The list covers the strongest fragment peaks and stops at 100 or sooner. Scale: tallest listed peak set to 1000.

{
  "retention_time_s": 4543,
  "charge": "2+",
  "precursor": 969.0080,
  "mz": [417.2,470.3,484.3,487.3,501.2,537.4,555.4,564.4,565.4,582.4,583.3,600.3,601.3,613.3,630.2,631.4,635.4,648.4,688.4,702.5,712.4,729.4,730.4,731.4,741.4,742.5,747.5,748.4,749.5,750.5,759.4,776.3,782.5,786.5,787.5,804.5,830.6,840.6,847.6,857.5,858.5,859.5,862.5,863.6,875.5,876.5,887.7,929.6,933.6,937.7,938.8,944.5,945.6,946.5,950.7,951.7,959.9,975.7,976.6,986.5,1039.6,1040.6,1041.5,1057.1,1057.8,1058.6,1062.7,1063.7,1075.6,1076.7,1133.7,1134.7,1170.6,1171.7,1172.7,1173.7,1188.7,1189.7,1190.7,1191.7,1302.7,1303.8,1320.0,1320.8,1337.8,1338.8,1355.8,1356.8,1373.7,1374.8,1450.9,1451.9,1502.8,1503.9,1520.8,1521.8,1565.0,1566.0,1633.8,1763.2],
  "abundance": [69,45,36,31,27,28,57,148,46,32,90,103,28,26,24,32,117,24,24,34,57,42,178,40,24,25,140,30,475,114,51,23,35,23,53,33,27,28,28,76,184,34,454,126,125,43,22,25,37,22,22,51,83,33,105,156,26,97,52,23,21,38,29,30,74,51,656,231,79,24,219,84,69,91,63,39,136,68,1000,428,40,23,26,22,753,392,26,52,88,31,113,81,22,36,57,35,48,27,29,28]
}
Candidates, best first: {"VSDANLFGASLINAFLER": "high"}
Elemental formula: C87H137N23O27
Calculated monoisotopic mass: 1936.0054 Da
Error: -2.1 ppm
Matched intensity: 84%
Bonds covered: 12 of 17
Explained peaks: y3 at 417.2, y4 at 564.4, y5 at 635.4, y6 at 749.5, y7 at 862.5, y8 at 975.7, y9 at 1062.7, y10 at 1133.7, y11 at 1190.7, y12 at 1337.8, y13 at 1450.9, y14 at 1565.0, b5 at 487.3, b6 at 600.3, b7 at 747.5, b8 at 804.5, b9 at 875.5, b11 at 1075.6, b12 at 1188.7, b13 at 1302.7, b14 at 1373.7, b15 at 1520.8, b5-NH3 at 470.3, b6-H2O at 582.4, b6-NH3 at 583.3, b7-H2O at 729.4, b7-NH3 at 730.4, b8-H2O at 786.5, b8-NH3 at 787.5, b9-H2O at 857.5, b9-NH3 at 858.5, b10-H2O at 944.5, b10-NH3 at 945.6, b12-H2O at 1170.6, b12-NH3 at 1171.7, b14-H2O at 1355.8, b14-NH3 at 1356.8, b15-H2O at 1502.8, b15-NH3 at 1503.9, a9 at 847.6, y4 M+1 at 565.4, b6 M+1 at 601.3, b7 M+1 at 748.4, y6 M+1 at 750.5, b9-NH3 M+1 at 859.5, y7 M+1 at 863.6, b9 M+1 at 876.5, b10-NH3 M+1 at 946.5, y8 M+1 at 976.6, y9 M+1 at 1063.7, b11 M+1 at 1076.7, y10 M+1 at 1134.7, b12 M+1 at 1189.7, y11 M+1 at 1191.7, b13 M+1 at 1303.8, y12 M+1 at 1338.8, b14 M+1 at 1374.8, y13 M+1 at 1451.9, b15 M+1 at 1521.8, y14 M+1 at 1566.0

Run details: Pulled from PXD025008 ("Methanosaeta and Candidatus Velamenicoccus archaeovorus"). Enzyme used for proteolysis: trypsin. Recorded with CID fragmentation (instrument: LTQ Orbitrap Velos). Fragment masses are of low resolution, good to about 0.5 m/z.